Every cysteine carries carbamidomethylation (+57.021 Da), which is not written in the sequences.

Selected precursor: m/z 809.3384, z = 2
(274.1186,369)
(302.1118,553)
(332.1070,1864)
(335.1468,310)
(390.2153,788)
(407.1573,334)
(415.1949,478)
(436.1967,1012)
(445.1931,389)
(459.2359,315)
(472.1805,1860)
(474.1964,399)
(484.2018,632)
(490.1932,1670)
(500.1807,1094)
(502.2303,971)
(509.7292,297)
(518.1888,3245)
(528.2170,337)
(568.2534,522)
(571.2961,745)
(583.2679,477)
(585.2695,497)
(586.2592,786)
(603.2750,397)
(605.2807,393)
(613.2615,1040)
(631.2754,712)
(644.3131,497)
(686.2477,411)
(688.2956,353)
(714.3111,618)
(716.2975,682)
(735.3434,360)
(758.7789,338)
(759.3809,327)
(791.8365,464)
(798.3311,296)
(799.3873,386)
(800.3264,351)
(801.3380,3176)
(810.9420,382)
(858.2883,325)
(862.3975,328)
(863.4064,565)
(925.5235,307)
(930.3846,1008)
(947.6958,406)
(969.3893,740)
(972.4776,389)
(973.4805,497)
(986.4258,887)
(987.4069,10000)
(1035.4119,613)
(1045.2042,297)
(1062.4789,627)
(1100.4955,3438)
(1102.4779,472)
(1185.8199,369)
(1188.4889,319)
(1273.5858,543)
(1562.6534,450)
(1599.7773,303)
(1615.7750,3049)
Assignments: {"internal DW-CO": 274.12, "internal DW": 302.11, "b3": 332.11, "y2": 335.15, "y3": 436.20, "a4": 490.19, "b4-H2O": 500.18, "internal SDWL": 502.23, "b4": 518.19, "y4": 583.27, "a5": 603.28, "b5-H2O": 613.26, "b5": 631.28, "b6": 688.30, "y5": 714.31, "parent-H2O^2+": 800.33, "y6": 801.34, "y7": 930.38, "y8-H2O": 969.39, "y8": 987.41, "b9": 1035.41, "y9": 1100.50}
Candidate sequences: {"ESDWLGESMFTCR": "high"}
Elemental formula: C68H100N18O24S2; Share of listed intensity explained: 60%; Protein's organism: Homo sapiens; Precursor neutral mass: 1616.662 Da; Stretches of unproven order: E1-D3, C12-R13

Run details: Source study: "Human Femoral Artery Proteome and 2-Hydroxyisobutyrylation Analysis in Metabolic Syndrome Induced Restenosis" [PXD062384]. The sample analysed here came from Homo sapiens. Digested with trypsin. The instrument used was timsTOF Pro. Where isotope peaks gave a fragment's charge, it was converted to its singly charged m/z.